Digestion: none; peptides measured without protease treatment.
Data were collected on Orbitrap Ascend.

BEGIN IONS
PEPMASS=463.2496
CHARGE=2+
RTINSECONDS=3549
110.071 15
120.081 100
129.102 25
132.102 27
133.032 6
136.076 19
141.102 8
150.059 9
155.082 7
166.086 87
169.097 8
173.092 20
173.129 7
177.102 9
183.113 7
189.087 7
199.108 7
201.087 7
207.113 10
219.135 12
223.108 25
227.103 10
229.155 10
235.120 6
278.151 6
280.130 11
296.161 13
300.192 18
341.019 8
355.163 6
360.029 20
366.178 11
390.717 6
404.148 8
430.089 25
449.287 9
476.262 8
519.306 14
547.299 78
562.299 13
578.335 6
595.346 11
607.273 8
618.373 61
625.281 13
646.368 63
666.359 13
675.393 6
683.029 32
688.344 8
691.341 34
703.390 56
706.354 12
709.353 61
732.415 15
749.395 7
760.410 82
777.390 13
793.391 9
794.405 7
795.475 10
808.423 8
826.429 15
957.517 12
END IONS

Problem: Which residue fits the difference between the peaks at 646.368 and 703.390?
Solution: The match is glycine (G): gap 57.022, residue mass 57.021.

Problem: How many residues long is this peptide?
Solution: Peptide length = 9 residues.

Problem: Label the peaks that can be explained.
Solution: F immonium = 120.08 | Y immonium = 136.08 | y1 = 166.09 | y2 = 223.11 | y3 = 280.13 | b4 = 476.26 | a5 = 519.31 | b5 = 547.30 | a6 = 618.37 | b6 = 646.37 | a7 = 675.39 | b7 = 703.39 | a8 = 732.42 | b8 = 760.41

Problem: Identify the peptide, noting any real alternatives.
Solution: RYVGAVGGF
Reliability: 0.99